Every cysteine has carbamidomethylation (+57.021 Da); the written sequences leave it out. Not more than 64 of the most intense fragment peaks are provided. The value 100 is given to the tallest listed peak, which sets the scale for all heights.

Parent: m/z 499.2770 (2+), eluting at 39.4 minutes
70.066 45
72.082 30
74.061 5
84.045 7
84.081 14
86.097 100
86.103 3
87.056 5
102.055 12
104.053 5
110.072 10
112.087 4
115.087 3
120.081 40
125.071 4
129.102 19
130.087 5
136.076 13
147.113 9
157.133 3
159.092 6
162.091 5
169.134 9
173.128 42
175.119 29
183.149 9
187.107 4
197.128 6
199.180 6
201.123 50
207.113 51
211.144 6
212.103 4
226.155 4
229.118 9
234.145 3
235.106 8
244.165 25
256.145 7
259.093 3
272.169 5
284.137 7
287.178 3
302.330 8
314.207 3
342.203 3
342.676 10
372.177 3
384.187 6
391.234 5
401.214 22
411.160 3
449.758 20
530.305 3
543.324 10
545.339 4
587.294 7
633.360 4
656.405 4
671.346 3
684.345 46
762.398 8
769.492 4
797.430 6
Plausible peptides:
1. SILPWPER (secure)
PTMs: none | Error: +0.2 ppm | Bonds covered: 5 of 7 | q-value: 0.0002 | Observed mass: 996.539 Da | Stretches of unproven order: S1-I2, P6-E7
Annotation:
70.066 45 imm(P)
72.082 30 ?
74.061 5 ?
84.045 7 imm(E-H2O)
84.081 14 ?
86.097 100 imm(L/I)
86.103 3 ?
87.056 5 ?
102.055 12 imm(E)
104.053 5 ?
110.072 10 ?
112.087 4 imm(R-NH3)
115.087 3 ?
120.081 40 ?
125.071 4 ?
129.102 19 ?
130.087 5 ?
136.076 13 ?
147.113 9 ?
157.133 3 ?
159.092 6 imm(W)
162.091 5 ?
169.134 9 ?
173.128 42 a2
175.119 29 y1
183.149 9 int LP-CO
187.107 4 ?
197.128 6 ?
199.180 6 ?
201.123 50 b2
207.113 51 ?
211.144 6 int LP
212.103 4 ?
226.155 4 ?
229.118 9 ?
234.145 3 ?
235.106 8 ?
244.165 25 ?
256.145 7 int PW-CO
259.093 3 ?
272.169 5 ?
284.137 7 int PW
287.178 3 ?
302.330 8 ?
314.207 3 b3
342.203 3 ?
342.676 10 y5^2
372.177 3 ?
384.187 6 y3-NH3
391.234 5 ?
401.214 22 y3
411.160 3 ?
449.758 20 ?
530.305 3 ?
543.324 10 ?
545.339 4 ?
587.294 7 y4
633.360 4 ?
656.405 4 ?
671.346 3 ?
684.345 46 y5
762.398 8 ?
769.492 4 ?
797.430 6 y6

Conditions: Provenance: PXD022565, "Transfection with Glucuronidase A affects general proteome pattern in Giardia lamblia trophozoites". Taxonomy: Giardia duodenalis assemblage B. Experimental condition: strain: WBC6; material: trophozoites; genotype: wild type (untransfected); medium: modified TYI-S-33. Protease used: trypsin. Spectra from Q Exactive HF, fragmentation method HCD.